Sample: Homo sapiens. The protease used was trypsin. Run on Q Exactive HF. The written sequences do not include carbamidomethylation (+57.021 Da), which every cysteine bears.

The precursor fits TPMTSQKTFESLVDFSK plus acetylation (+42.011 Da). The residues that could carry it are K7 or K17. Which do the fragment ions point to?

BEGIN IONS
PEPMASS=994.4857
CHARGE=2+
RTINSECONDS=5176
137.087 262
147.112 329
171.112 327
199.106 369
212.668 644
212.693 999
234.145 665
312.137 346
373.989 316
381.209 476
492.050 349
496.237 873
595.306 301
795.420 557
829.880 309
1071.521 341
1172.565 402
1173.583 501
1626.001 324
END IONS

y2 at 234.145, y4 at 496.237 and y7 at 795.420 will fit K7 but will not fit K17. The site is K7: TPMTSQK[Acetyl]TFESLVDFSK.

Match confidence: 0.99
Annotation: 147.112 is y1; 234.145 is y2; 381.209 is y3; 496.237 is y4; 595.306 is y5; 795.420 is y7; 1071.521 is y9; 1172.565 is y10; 199.106 is b2; 312.137 is b3-H2O; 171.112 is a2